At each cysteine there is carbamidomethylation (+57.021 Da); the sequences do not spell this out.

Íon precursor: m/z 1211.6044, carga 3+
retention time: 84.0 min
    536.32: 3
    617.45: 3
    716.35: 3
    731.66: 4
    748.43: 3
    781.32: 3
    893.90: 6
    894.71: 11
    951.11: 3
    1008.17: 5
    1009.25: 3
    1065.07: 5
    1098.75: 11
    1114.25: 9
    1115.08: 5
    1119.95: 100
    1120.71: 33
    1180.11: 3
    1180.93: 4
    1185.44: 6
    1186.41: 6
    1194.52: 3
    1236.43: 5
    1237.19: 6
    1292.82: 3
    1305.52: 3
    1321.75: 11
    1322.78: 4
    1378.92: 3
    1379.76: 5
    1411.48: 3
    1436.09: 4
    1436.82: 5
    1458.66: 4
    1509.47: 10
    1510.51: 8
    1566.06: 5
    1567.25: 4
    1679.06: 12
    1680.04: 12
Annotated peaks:
y4: 536.32
y10^2+: 617.45
y6: 748.43
y15^2+: 893.90
y16^2+: 951.11
y17^2+: 1008.17
y29^3+: 1119.95
y21^2+: 1236.43
y22^2+: 1292.82
y24^2+: 1378.92
y26^2+: 1509.47
y27^2+: 1566.06
y29^2+: 1679.06
Top candidate: YLPEIM(ox)NDGLTNQINNPEVEVDITRPDTFIR
Confidence in the match: 0.99
Modified residues: oxidation on M6
Chemical formula: C158H250N42O54S
Matched intensity: 47%
Protein match: Glypican-6 (Gpc6, Q9R087)
Species: Mus musculus
Observed mass: 3631.791 Da

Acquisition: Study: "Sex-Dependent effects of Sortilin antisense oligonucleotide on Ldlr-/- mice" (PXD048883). Species: Mus musculus. Experimental condition: material: aortic arch; genotype: Ldlr knockout; medium: high-fat diet; time: 15 weeks of treatment; treatment: control antisense oligonucleotide (ASO-CT). The proteins had been digested by trypsin. Fragmentation was carried out by CID, with Orbitrap Fusion Lumos as the instrument. The fragment scans are low resolution (about ±0.5 m/z).